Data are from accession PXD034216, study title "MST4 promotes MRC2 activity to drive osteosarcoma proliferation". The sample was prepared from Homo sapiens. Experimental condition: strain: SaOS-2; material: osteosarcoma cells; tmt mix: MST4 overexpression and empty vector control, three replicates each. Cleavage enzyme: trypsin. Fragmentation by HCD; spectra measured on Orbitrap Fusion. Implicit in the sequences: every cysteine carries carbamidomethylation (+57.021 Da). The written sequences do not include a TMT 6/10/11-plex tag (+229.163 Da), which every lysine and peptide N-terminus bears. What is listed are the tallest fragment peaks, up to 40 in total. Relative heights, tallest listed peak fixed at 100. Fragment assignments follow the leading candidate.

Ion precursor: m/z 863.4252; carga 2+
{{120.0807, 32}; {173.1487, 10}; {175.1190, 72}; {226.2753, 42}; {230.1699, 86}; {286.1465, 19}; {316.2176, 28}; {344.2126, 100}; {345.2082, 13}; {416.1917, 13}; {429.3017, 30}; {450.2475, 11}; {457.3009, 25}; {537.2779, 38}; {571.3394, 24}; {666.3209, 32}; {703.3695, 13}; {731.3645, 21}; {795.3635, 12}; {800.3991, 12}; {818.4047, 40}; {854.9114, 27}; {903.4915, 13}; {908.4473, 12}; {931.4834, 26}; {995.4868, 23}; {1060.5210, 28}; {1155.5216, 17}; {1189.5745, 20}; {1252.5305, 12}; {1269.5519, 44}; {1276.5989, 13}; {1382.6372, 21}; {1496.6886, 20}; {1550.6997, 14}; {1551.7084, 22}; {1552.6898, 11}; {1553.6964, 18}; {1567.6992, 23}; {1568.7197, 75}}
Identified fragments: 344.2126 b(1), 230.1699 cleaved tag, 175.1190 y(1), 1269.5519 y(10), 818.4047 b(5), 537.2779 y(4), 120.0807 imm. F, 666.3209 y(5), 429.3017 a(2), 1060.5210 b(7), 316.2176 a(1), 854.9114 precursor-17^2, 931.4834 b(6), 457.3009 b(2), 571.3394 b(3), 995.4868 y(8), 731.3645 b(4), 1382.6372 y(11), 1189.5745 b(8), 286.1465 y(2)-17, 1155.5216 y(9), 1276.5989 b(9), 903.4915 a(6), 908.4473 y(7), 795.3635 y(6), 800.3991 b(5)-18, 1252.5305 y(10)-17, 450.2475 y(3)
Candidates, best first:
#1 NINCSIEESFQR	high
Formula: C69[13C]4H117N20[15N]O25S
Bond coverage: 10 of 11
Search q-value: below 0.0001
Order not shown by the fragments: F10-Q11